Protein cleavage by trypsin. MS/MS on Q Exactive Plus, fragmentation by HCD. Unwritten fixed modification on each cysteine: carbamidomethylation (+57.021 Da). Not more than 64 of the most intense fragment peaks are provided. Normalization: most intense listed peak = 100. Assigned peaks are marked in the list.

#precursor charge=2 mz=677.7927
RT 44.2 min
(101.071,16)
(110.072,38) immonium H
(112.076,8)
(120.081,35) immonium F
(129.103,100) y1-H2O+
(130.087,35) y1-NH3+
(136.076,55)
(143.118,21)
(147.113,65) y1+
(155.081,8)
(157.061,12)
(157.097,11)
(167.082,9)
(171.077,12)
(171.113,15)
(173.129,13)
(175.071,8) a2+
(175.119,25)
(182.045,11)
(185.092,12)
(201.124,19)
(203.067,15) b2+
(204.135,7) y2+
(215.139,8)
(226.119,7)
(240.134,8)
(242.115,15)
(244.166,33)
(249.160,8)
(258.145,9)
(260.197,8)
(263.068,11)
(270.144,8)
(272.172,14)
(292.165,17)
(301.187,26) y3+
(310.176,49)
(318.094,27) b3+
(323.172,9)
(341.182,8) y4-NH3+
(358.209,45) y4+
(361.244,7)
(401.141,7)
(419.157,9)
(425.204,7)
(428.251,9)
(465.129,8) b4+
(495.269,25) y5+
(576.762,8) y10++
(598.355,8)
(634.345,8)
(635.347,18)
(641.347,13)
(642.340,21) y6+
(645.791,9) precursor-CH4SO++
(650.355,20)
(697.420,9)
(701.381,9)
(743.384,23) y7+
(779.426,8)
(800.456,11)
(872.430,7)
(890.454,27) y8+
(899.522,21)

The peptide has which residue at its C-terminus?
Lysine [K].

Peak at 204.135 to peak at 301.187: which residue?
Measured gap 97.052 versus residue mass 97.053: a match to proline (P).

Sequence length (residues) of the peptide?
12 residues.

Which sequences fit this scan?
SDDM[+15.9949]FTFHGPGK [99%]

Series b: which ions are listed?
b2, b3 and b4.